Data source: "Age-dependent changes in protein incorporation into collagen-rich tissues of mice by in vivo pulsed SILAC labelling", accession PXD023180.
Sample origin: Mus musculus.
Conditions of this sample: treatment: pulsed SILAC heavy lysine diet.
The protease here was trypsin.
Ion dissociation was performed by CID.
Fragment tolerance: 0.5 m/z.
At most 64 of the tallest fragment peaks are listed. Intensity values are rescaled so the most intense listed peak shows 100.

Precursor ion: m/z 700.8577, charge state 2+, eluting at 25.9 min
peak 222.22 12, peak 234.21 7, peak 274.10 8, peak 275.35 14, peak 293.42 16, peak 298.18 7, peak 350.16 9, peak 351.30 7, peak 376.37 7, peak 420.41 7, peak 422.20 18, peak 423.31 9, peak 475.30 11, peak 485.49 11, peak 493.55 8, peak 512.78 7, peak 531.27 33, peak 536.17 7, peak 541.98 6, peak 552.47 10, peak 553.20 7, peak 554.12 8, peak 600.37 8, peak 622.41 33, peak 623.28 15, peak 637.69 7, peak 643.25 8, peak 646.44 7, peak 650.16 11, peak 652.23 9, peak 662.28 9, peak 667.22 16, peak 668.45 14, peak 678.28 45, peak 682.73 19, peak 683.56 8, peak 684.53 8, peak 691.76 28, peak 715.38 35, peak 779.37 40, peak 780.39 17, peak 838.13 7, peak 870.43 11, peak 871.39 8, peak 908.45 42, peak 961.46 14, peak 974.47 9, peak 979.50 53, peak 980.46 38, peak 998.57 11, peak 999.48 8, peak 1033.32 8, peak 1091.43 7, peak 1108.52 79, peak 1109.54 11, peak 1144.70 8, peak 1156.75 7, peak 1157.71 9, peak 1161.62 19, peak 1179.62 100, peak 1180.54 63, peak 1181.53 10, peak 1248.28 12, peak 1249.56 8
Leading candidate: SK[Label:13C(6)]AEAETFYQSK[Label:13C(6)], 0.99
Monoisotopic mass: 1399.7022 Da
Matched intensity: 67%
Cleavages seen: 9 of 11
Taxon: Mus musculus
Peak identities: 531.27 y4+, 678.28 y5+, 779.37 y6+, 908.45 y7+, 979.50 y8+, 1108.52 y9+, 1179.62 y10+, 222.22 b2+, 293.42 b3+, 422.20 b4+, 622.41 b6+, 870.43 b8+, 1033.32 b9+, 1161.62 b10+, 350.16 y3-H2O+, 961.46 y8-H2O+, 1091.43 y9-NH3+, 275.35 b3-H2O+, 475.30 b5-H2O+, 1144.70 b10-NH3+, 691.76 prec-H2O++, 623.28 b6+ isotope, 780.39 y6+ isotope, 980.46 y8+ isotope, 1109.54 y9+ isotope, 1180.54 y10+ isotope